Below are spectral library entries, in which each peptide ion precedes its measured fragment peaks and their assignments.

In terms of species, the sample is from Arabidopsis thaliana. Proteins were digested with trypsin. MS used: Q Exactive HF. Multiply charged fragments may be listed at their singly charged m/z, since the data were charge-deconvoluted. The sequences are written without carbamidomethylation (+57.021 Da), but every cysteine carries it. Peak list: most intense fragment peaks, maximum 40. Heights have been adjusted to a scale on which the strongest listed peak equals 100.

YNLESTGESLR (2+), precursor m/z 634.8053
110.072 | 12
129.103 | 21
132.076 | 12
136.076 | 83 imm. Y
147.113 | 13
175.119 | 22 y1
200.139 | 12
203.103 | 12
226.082 | 10
231.097 | 27
233.092 | 18
243.108 | 28
243.134 | 10 internal-LE
256.093 | 9
260.196 | 9
261.088 | 18 b2-NH3
272.171 | 44
278.113 | 100 b2
330.165 | 10 internal-LES
346.176 | 15
354.140 | 11
371.167 | 31
375.229 | 10 y3
391.193 | 15 b3
475.217 | 10
484.249 | 10
527.246 | 15
561.297 | 17 y5
626.305 | 9 precursor-NH3++
662.345 | 25 y6
749.380 | 90 y7
786.436 | 63
839.468 | 16
841.454 | 31
878.423 | 64 y8
896.428 | 9
899.512 | 12
938.536 | 16
991.508 | 66 y9
1267.651 | 86
Certainty: 0.99

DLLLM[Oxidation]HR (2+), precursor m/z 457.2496
70.066 | 15
72.081 | 17
84.045 | 6
84.081 | 14
86.097 | 92 imm. L/I
102.056 | 8
110.071 | 5 imm. H
120.081 | 8
129.102 | 16
130.086 | 4
136.076 | 16
143.117 | 11
147.113 | 10
173.128 | 7
175.119 | 22 y1
183.113 | 6
185.164 | 10
199.180 | 11 internal-LL-CO
201.123 | 100 a2
208.107 | 5
227.175 | 6 internal-LL
229.118 | 51 b2
290.112 | 5
312.178 | 12 y2
342.202 | 13 b3
393.225 | 8
395.215 | 14 y3-CH4SO
399.734 | 6 y6++
438.921 | 6
459.213 | 22 y3
472.288 | 14
508.299 | 24 y4-CH4SO
525.268 | 7
555.358 | 5
563.326 | 4
572.296 | 53 y4
621.380 | 25 y5-CH4SO
685.381 | 66 y5
700.359 | 5
913.491 | 55 precursor
Certainty: 0.99

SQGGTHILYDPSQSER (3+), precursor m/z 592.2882
129.103 | 24
136.076 | 28 imm. Y
143.118 | 48
147.113 | 16
171.112 | 20
173.092 | 12
175.119 | 23 y1
181.061 | 10
201.087 | 14
215.139 | 8
216.098 | 22 b2
243.134 | 9
253.092 | 9
353.154 | 12 internal-GGTH
466.240 | 16
519.251 | 9 y4
534.773 | 15
560.805 | 12
568.245 | 15 b6
582.743 | 18
606.283 | 17 y5
681.313 | 18
703.336 | 100 y6
722.410 | 22
745.319 | 12
774.407 | 12
818.365 | 9 y7
826.412 | 9
857.417 | 12
964.409 | 9 y8-NH3
981.426 | 19 y8
982.420 | 29
1039.395 | 9
1094.503 | 26 y9
1122.467 | 18
1151.491 | 9
1289.560 | 31
1359.600 | 19
1559.740 | 28 y14
1602.717 | 63
Certainty: 0.99